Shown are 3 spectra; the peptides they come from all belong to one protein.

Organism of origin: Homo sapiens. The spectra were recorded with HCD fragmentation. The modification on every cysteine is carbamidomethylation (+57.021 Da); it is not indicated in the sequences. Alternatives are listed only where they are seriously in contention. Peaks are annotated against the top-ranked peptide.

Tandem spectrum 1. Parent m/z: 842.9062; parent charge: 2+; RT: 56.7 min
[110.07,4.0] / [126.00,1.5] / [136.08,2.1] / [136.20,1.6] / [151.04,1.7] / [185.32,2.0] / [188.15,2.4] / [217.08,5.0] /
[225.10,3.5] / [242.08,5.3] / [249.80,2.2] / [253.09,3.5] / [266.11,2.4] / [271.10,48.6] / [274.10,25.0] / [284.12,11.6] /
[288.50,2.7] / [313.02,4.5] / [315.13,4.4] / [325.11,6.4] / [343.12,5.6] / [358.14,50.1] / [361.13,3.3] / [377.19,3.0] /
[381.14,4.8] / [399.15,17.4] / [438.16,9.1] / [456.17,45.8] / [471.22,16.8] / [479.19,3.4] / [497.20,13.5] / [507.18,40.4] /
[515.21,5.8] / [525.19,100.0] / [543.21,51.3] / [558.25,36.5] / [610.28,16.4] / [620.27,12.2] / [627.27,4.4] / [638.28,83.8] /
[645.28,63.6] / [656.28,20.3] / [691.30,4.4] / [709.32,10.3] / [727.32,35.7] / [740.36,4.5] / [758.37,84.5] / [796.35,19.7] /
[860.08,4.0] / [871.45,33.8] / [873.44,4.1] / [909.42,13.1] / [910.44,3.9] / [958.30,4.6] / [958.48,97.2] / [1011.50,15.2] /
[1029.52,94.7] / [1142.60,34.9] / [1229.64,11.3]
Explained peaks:
* 110.07 = immonium H
* 217.08 = internal TD
* 225.10 = internal SH
* 253.09 = y2-H2O
* 266.11 = b3-H2O
* 271.10 = y2
* 274.10 = internal TDG
* 284.12 = b3
* 358.14 = y3
* 361.13 = internal TDGS
* 381.14 = b4-H2O
* 399.15 = b4
* 438.16 = b5-H2O
* 456.17 = b5
* 471.22 = y4
* 515.21 = a6
* 525.19 = b6-H2O
* 543.21 = b6
* 558.25 = y5
* 627.27 = y6-H2O
* 638.28 = b7-H2O
* 645.28 = y6
* 656.28 = b7
* 727.32 = b8
* 740.36 = y7-H2O
* 758.37 = y7
* 796.35 = b9-H2O
* 871.45 = y8
* 958.48 = y9
* 1011.50 = y10-H2O
* 1029.52 = y10
* 1142.60 = y11
* 1229.64 = y12
Peptide call: (-17.03)-QATDGSLASILSSLSHD
Probability correct: 99%

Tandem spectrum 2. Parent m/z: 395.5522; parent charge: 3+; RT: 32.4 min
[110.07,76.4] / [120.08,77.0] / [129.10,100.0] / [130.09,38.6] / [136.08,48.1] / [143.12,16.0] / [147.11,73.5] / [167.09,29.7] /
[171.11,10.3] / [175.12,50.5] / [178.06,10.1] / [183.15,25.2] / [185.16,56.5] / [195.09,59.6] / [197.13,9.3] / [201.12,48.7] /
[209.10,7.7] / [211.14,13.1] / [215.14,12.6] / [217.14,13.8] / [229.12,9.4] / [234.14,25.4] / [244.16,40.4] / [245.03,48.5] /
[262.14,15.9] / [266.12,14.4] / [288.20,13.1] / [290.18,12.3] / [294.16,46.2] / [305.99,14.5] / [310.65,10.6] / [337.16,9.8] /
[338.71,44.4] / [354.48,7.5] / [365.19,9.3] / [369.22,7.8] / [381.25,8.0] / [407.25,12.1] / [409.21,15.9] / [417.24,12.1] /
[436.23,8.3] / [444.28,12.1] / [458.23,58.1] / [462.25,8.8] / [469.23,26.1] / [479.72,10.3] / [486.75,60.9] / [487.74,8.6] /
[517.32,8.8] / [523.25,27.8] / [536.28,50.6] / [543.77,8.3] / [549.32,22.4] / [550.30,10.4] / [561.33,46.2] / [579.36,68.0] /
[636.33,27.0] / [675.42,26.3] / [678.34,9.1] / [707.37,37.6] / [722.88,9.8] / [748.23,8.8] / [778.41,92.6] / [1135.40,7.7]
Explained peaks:
* 110.07 = immonium H
* 120.08 = immonium F
* 129.10 = y1-H2O
* 130.09 = y1-NH3
* 147.11 = y1
* 167.09 = internal GH-CO
* 185.16 = a2
* 195.09 = internal GH
* 209.10 = internal HA
* 262.14 = y2
* 266.12 = internal GHA
* 294.16 = internal VGH
* 337.16 = internal GHAA
* 365.19 = internal VGHA
* 407.25 = b4
* 409.21 = y3
* 458.23 = y8++
* 462.25 = b9++
* 486.75 = y9++
* 523.25 = y4
* 536.28 = y10++
* 549.32 = b6
* 636.33 = y5
* 707.37 = y6
* 778.41 = y7
Peptide call: IVGHAALNFDK
Probability correct: 99%

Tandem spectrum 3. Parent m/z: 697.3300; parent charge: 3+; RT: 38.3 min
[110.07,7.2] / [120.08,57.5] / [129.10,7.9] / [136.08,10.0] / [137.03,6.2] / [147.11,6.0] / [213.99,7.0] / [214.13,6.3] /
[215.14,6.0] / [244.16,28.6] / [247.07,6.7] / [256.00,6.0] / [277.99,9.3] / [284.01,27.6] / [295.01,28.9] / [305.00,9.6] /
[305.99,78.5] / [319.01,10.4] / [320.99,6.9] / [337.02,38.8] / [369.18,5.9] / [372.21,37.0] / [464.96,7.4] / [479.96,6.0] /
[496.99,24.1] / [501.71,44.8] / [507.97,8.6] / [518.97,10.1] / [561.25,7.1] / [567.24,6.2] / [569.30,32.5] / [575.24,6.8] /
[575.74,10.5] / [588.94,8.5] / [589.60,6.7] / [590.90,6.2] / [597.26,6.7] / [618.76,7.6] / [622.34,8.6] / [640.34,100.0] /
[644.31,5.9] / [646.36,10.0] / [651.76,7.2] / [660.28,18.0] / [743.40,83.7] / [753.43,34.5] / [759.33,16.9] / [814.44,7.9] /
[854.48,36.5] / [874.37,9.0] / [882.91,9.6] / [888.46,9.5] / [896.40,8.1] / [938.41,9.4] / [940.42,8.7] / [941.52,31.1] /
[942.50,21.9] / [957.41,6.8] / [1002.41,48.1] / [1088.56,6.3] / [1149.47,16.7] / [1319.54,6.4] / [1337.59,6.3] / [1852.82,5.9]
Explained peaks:
* 110.07 = immonium H
* 120.08 = immonium F
* 129.10 = y1-H2O
* 147.11 = y1
* 214.13 = b2
* 215.14 = internal TI
* 244.16 = y2
* 501.71 = b8++
* 569.30 = y5
* 575.24 = b9++
* 618.76 = b10++
* 622.34 = y6-H2O
* 640.34 = y6
* 644.31 = b5
* 660.28 = b11-H2O++
* 753.43 = y7
* 759.33 = b6
* 854.48 = y8
* 938.41 = b8-CH4SO
* 941.52 = y9
* 1002.41 = b8
* 1088.56 = y10
* 1149.47 = b9
* 1319.54 = b11-H2O
Peptide call: GRPM(+15.99)WDNEFSTIATSHPK
Probability correct: 99%

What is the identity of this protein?
NADPH oxidase 1 (NOX1, Q9Y5S8).

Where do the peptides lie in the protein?
QATDGSLASILSSLSHD (131-147), IVGHAALNFDK (481-491), GRPMWDNEFSTIATSHPK (506-523).

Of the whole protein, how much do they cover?
The sequence coverage is 46 of 564 residues, equal to 8%.